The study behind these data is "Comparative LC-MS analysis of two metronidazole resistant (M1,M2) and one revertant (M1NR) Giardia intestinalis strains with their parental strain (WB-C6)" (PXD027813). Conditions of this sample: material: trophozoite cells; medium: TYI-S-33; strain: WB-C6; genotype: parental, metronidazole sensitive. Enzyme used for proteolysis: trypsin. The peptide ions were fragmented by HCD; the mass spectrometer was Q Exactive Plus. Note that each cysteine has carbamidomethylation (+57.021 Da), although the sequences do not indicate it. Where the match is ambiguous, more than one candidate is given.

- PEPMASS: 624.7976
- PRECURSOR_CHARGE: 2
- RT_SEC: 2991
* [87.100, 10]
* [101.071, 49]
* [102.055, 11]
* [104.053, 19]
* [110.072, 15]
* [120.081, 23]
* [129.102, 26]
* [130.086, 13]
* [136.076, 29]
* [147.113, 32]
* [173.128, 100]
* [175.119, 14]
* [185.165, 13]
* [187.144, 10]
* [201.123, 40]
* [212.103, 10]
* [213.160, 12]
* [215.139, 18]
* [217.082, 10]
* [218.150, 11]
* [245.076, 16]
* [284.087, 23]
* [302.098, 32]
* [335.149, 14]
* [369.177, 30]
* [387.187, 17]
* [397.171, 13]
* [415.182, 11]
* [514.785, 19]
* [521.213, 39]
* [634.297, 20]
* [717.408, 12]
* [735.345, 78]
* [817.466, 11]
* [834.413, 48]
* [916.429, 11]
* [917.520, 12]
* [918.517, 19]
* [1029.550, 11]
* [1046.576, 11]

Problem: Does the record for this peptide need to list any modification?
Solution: No, there is none to report.

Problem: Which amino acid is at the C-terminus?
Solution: Arginine (R)

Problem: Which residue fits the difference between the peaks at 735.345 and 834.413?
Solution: For a gap of 99.068, the match is valine (V), with residue mass 99.068.

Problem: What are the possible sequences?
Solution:
1) EGDIVTIGECR (confidence 99%)

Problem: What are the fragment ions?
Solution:
- y1, 175.119
- y2, 335.149
- y4, 521.213
- y5, 634.297
- y6, 735.345
- y7, 834.413
- b3, 302.098
- b4, 415.182
- b3-H2O, 284.087
- b4-H2O, 397.171
- a1, 102.055
- a4, 387.187

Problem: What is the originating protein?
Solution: Ribosomal protein S11 (GL50803_0014827, A8BVU0, Giardia intestinalis), residues 117 to 127.

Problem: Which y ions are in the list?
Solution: y1, y2, y4, y5, y6 and y7.

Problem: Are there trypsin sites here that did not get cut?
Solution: None.

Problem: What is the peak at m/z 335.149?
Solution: mz=335.149; ion=y2; description=the last 2 residues (CR), charge 1+